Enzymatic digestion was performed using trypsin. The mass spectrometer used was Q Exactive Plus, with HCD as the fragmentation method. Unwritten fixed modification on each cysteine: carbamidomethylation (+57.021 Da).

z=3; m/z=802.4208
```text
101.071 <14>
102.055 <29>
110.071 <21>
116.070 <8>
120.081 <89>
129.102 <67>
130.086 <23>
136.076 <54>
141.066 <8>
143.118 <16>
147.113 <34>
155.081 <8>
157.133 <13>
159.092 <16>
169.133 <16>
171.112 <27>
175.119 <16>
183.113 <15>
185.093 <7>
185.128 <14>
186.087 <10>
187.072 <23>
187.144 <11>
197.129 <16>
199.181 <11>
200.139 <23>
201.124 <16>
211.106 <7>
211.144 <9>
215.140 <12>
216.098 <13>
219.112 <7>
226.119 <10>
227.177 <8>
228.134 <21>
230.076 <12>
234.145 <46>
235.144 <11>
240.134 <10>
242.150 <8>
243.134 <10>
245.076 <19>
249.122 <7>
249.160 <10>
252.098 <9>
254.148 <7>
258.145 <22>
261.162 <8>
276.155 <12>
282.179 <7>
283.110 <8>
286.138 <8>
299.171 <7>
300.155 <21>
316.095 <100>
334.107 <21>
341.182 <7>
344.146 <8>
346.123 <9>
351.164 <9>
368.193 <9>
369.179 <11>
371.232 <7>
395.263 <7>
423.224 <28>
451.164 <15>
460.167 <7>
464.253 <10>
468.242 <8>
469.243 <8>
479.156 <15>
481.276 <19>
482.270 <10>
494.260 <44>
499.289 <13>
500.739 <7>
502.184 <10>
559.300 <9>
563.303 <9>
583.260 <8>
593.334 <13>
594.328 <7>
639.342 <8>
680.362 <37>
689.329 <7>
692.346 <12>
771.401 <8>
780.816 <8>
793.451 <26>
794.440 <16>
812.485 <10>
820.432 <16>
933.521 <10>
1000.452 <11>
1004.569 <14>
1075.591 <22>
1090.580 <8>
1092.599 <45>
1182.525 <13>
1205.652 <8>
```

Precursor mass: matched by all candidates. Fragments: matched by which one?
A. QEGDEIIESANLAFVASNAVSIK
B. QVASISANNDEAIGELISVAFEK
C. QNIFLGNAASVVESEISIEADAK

Answer: B
Matching b and y ions: 1 for A, 12 for B and 1 for C.

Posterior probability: 90%
Marked peaks: 101.071 (a1); 102.055 (immonium E); 120.081 (immonium F); 129.102 (y1-H2O); 130.086 (y1-NH3); 147.113 (y1); 200.139 (a2); 211.106 (b2-NH3); 228.134 (b2); 242.150 (int(AIG)); 258.145 (y2-H2O); 276.155 (y2); 299.171 (b3); 300.155 (int(IGE)); 368.193 (b4-H2O); 369.179 (b4-NH3); 371.232 (int(VASI)); 423.224 (y3); 481.276 (b5-H2O); 482.270 (b5-NH3); 494.260 (y4); 499.289 (b5); 593.334 (y5); 594.328 (y11-H2O²⁺); 639.342 (b7-H2O); 680.362 (y6); 771.401 (b8); 793.451 (y7); 1092.599 (y10); 1182.525 (b12-H2O)